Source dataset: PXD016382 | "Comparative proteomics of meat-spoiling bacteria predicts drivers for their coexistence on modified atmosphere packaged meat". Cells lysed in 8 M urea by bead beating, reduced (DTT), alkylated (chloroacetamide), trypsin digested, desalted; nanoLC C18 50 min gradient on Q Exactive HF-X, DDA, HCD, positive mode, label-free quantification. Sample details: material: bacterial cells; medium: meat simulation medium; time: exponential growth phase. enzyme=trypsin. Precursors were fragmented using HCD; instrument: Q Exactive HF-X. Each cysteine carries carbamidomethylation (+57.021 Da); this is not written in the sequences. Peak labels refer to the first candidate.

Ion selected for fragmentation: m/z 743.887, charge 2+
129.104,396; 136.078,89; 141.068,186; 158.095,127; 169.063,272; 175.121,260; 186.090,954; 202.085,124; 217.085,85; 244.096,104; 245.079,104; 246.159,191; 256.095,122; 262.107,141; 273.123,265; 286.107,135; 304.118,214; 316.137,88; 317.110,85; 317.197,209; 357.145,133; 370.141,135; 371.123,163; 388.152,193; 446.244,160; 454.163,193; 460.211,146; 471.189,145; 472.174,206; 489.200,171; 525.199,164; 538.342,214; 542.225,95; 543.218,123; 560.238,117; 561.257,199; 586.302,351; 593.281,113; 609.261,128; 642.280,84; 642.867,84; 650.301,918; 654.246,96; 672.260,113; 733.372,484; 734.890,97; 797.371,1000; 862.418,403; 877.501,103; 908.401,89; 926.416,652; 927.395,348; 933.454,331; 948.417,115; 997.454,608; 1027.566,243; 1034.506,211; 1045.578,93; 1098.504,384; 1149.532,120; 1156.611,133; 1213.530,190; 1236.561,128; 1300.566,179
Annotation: 175.121 (y1), 1027.566 (y9), 1156.611 (y10), 460.211 (b4), 561.257 (b5), 158.095 (y1-NH3)
Rank 1: SDKETPLANENIR
Conf.: 90%
Other possibilities: nothing close
Theoretical neutral mass: 1485.7423 Da
Share of listed intensity explained: 8%
Bond coverage: 4 of 12
Another precursor seems to contribute: ANSDTAEFGM[Oxidation]EAAR [z=2] - 186.090 (b2), 246.159 (y2), 273.123 (b3), 317.197 (y3), 388.152 (b4), 446.244 (y4), 489.200 (b5), 560.238 (b6), 593.281 (y5), 650.301 (y6), 797.371 (y7), 926.416 (y8), 997.454 (y9), 1098.504 (y10), 1213.530 (y11), 1300.566 (y12)